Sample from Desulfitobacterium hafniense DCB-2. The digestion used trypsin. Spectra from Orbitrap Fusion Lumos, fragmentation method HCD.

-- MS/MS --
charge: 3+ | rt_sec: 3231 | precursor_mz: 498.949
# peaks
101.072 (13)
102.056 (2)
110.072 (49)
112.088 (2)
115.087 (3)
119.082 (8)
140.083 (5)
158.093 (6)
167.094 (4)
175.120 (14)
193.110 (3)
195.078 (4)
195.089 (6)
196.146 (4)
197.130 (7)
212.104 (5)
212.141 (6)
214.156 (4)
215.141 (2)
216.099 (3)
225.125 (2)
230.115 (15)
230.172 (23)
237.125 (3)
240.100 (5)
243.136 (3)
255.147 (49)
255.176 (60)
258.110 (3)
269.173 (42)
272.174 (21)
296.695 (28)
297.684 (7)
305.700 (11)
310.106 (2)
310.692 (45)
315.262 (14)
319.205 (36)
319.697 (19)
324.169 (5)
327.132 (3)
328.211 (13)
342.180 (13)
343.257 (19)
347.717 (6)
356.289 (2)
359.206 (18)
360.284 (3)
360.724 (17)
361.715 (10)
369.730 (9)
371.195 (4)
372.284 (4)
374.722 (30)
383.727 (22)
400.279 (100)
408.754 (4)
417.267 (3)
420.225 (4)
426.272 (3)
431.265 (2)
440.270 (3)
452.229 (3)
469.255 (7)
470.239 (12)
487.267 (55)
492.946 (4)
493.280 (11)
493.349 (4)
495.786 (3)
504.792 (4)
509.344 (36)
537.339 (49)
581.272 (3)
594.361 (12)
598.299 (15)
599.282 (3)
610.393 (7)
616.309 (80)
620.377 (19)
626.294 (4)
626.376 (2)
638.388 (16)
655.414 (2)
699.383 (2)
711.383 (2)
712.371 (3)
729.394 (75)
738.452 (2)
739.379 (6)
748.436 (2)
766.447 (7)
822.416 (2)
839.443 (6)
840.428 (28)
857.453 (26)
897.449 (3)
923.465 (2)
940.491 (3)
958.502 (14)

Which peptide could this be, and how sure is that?
(+229.16)-IGHTQIEQSPR (confidence 99%)

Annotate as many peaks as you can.
  400.279 b2
  616.309 y5
  729.394 y6
  487.267 y4
  537.339 b3
  110.072 Imm-H
  255.147 y2-NH3
  310.692 b4-H2O 2+
  269.173 b3 2+
  509.344 a3
  374.722 b5-H2O 2+
  840.428 y7-NH3
  857.453 y7
  230.172 tag ion
  383.727 b5 2+
  272.174 y2
  343.257 b1
  319.697 b4 2+
  620.377 b4-H2O
  359.206 y3
  638.388 b4
  598.299 y5-H2O
  230.115 TQ internal
  175.120 y1
  315.262 a1
  958.502 y8
  342.180 y3-NH3
  101.072 Imm-Q
  470.239 y4-NH3
  469.255 y4-H2O
  766.447 b5
  610.393 a4
  158.093 y1-NH3
  839.443 y7-H2O
  195.089 GH internal
  240.100 EQ-H2O internal
  212.104 TQ-H2O internal
  420.225 y7-H2O 2+
  492.946 prec-H2O 3+
  372.284 a2
  371.195 QIE internal
  167.094 GH-CO internal
  504.792 b7 2+
  258.110 EQ internal
  940.491 y8-H2O
  243.136 IE internal
  440.270 b6 2+
  216.099 QS internal
  599.282 y5-NH3
  495.786 b7-H2O 2+
  712.371 y6-NH3
  112.088 Imm-R-NH3
  748.436 b5-H2O
  215.141 IE-CO internal
  431.265 b6-H2O 2+
  102.056 Imm-E
  711.383 y6-H2O
  738.452 a5
  225.125 IE-H2O internal

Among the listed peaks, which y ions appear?
y1, y2, y3, y4, y5, y6, y7 and y8.